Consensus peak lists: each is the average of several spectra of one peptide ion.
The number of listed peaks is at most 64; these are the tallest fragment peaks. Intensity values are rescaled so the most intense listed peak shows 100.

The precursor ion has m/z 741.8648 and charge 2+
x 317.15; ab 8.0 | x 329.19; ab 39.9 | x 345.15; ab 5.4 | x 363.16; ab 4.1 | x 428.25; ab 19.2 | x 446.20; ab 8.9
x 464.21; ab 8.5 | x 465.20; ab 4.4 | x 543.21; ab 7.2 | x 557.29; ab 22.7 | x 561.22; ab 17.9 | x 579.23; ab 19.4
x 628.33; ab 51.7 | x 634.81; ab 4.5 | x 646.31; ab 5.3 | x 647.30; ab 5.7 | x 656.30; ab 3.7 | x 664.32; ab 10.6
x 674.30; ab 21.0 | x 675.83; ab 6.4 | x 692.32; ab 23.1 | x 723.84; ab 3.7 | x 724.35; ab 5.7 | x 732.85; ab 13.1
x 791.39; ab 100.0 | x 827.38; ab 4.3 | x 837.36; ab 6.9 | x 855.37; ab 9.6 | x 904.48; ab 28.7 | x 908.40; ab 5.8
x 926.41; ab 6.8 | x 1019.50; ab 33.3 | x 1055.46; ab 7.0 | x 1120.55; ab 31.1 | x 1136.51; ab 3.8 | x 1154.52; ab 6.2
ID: GGTFTDIYAEVPGR 0.99
PTMs: none | Chemical formula: C66H99N17O22 | Monoisotopic mass: 1481.7151 Da | Bond coverage: 8 of 13 | Stretches of unproven order: G1-F4, P12-R14
Ion assignments: 791.39 y7; 628.33 y6; 329.19 y3; 1019.50 y9; 1120.55 y10; 904.48 y8; 692.32 b7; 557.29 y5; 674.30 b7-H2O; 579.23 b6; 428.25 y4; 561.22 b6-H2O; 732.85 parent-H2O^2; 664.32 a7; 855.37 b8; 446.20 b5-H2O; 464.21 b5; 1055.46 b10; 837.36 b8-H2O; 926.41 b9; 675.83 y12-H2O^2; 1154.52 b11; 908.40 b9-H2O; 345.15 b4-H2O; 827.38 a8; 363.16 b4; 1136.51 b11-H2O

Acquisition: Sample source (organism): Zea mays. How were the ions fragmented? By CID.